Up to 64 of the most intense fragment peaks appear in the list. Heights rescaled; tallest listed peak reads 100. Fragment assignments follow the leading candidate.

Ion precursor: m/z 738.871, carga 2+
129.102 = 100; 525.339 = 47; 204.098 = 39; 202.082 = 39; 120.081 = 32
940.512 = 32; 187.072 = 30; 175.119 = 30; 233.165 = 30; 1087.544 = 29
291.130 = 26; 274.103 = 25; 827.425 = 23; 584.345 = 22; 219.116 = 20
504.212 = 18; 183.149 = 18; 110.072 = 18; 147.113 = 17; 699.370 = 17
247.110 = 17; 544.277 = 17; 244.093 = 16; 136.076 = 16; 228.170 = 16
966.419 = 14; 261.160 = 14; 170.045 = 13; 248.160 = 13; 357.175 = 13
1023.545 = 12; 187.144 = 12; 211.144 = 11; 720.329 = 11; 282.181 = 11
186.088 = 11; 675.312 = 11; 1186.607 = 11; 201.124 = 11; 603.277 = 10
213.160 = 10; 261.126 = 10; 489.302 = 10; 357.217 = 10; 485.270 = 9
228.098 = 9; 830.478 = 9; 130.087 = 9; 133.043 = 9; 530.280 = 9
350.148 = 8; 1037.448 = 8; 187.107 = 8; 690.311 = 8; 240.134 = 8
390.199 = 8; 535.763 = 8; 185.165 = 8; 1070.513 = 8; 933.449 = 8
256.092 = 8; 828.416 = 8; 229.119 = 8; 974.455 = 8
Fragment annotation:
204.10	y2 +NA
291.13	y3 +S
390.20	y4 +V
228.17	b2 +VK
357.22	b3 +E
584.35	b5 +NI
699.37	b6 +D
827.43	b7 +Q
940.51	b8 +L
1087.54	b9 +M(+15.99)
544.28	b9^2+
1186.61	b10 +V
186.09	y2-18
187.07	y2-17
274.10	y3-17
211.14	b2-17
1023.55	b9-64
1070.51	b9-17
535.76	b9-17^2+
357.18	internal-ENI
485.27	internal-KENI
504.21	internal-DQLM(+15.99)
Potential peptides: {"VKENIDQLM(+15.99)VSNA": "confident"}
Elemental formula: C61H105N17O23S
Backbone bonds with an ion: 9 of 12
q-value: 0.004
Protein's organism: Moorella thermoacetica
Peptide ends: one end was not made by the enzyme

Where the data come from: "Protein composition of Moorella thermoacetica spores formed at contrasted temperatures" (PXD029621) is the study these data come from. Taxon: Moorella thermoacetica ATCC 39073. Recorded for this sample: strain: ATCC 39073; material: spores; treatment: sporulation at 55 °C; medium: meat liver agar; extract: total spore protein extract. The sample was digested using trypsin. Measured on Exactive Plus (HCD).